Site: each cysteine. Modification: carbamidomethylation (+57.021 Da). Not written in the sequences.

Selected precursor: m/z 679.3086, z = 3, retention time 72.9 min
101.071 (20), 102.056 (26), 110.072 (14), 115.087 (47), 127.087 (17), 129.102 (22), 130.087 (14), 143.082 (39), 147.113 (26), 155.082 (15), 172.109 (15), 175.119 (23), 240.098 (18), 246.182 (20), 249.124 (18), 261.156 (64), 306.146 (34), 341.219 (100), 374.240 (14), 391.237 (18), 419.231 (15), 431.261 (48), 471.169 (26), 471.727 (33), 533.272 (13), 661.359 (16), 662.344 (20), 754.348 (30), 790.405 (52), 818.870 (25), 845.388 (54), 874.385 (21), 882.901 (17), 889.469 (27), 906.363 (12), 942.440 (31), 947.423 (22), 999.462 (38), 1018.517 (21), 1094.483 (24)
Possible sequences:
1. AAEQEGQTSLGPPEEDEVK + a sodium ion in place of a proton (+21.982 Da) (site open) | 40%
Precursor neutral mass: 2034.904 Da
Fragment ions:
- y7, 845.39
- a2, 115.09
- b2, 143.08
- y9, 999.46
- y8(2+), 471.73
- y8, 942.44
- PEED internal, 471.17
- E immonium, 102.06
- y1, 147.11
- y15(2+), 818.87
- b11, 1094.48
- y17(2+), 947.42
- y1-18, 129.10
- y16-17(2+), 874.39
- Q immonium, 101.07
- y2, 246.18
- y16(2+), 882.90
- y1-17, 130.09
- b9-18, 906.36

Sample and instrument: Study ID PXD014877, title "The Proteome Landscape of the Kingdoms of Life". Conditions of this sample: organism: Gallus gallus; fraction: high-pH fraction 7. The sample was digested using trypsin. Setup: Q Exactive, HCD.